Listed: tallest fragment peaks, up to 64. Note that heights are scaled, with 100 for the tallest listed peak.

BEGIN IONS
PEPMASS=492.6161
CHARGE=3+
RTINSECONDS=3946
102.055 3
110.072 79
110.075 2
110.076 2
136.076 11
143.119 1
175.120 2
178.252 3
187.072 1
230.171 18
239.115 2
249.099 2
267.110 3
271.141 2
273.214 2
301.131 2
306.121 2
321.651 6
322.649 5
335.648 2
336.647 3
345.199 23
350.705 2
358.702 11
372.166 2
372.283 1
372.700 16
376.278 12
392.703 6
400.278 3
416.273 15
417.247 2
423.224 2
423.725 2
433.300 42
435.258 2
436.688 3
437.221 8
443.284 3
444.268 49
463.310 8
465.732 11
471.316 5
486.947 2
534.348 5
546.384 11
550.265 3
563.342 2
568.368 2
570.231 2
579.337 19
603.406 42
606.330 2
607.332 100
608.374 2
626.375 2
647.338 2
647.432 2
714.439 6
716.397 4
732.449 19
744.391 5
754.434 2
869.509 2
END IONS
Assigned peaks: 102.055 [imm E]; 110.072 [imm H]; 136.076 [imm Y]; 187.072 [int. EG]; 230.171 [intact tag]; 239.115 [int. HE-CO]; 249.099 [int. HE-H2O]; 267.110 [int. HE]; 301.131 [int. YH]; 345.199 [b1]; 372.700 [b4++]; 376.278 [y1]; 416.273 [a2]; 433.300 [y2]; 435.258 [y6++]; 437.221 [b5++]; 444.268 [b2]; 465.732 [b6++]; 546.384 [y3]; 579.337 [a3]; 603.406 [y4]; 607.332 [b3]; 714.439 [y5-H2O]; 716.397 [a4]; 732.449 [y5]; 744.391 [b4]; 869.509 [y6]
Putative IDs:
* (+229.16)-N(+0.98)VYHEGLGK(+229.16) | 0.99
Modified residues: a TMT 6/10/11-plex tag on the N-terminus, deamidation on N1 and a TMT 6/10/11-plex tag on K9 | Calculated mass: 1474.8186 Da | Explained intensity: 83% | Bond coverage: 8 of 8 | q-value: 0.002 | From protein: Alanine--glyoxylate transaminase (Dhaf_4850, B8G0A9) | Location: 382-390

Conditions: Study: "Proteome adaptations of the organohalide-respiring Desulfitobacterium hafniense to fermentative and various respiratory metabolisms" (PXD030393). The analysed material came from Desulfitobacterium hafniense DCB-2. The sample: strain: DCB-2; material: cells; extract: OFF-Gel peptide fraction; fraction: 05. The proteins underwent trypsin digestion. Spectra from Orbitrap Fusion Lumos, fragmentation method HCD.